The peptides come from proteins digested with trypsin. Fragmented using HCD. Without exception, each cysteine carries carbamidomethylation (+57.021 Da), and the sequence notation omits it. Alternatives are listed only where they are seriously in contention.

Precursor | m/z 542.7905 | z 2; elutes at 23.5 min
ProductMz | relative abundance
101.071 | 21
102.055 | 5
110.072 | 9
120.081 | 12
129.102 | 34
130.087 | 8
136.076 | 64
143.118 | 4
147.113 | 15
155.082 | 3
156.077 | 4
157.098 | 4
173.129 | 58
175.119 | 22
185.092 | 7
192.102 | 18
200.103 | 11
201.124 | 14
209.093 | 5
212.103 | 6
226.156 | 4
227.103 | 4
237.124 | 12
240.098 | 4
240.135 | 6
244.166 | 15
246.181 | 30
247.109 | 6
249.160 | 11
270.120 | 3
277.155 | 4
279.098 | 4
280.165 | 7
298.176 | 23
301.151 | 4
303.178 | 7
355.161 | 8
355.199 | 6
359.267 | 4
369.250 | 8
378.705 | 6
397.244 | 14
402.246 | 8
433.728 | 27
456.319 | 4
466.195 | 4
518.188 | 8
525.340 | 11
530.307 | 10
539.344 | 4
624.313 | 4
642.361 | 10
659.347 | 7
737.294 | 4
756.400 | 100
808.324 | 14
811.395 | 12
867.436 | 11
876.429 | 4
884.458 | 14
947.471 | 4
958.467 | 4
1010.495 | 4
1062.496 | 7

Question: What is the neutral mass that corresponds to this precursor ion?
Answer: The value is 1083.566 Da, the product of (m/z − 1.00728) and 2.

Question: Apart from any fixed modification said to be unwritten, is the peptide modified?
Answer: No, nothing to report.

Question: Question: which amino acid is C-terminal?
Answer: R (arginine).

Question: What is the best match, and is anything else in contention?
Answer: SIQPEQVQR
Certainty: confident, 99%
Lower-ranked matches: none

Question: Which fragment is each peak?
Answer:
101.071,immonium Q
102.055,immonium E
173.129,a2
175.119,y1
201.124,b2
303.178,y2
355.161,int(QPE)
378.705,y6²⁺
402.246,y3
433.728,y7-H2O²⁺
530.307,y4
659.347,y5
756.400,y6
867.436,y7-NH3
884.458,y7

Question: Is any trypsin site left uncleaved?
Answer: Missed cleavages: none.

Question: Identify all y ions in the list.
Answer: y1, y2, y3, y4, y5, y6 and y7.

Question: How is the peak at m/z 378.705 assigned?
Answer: The signal at m/z 378.705 is annotated y6²⁺: the last 6 residues (PEQVQR), charge 2+.

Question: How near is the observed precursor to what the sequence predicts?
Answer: From the calculated m/z, 542.7909, an error of -0.8 ppm follows.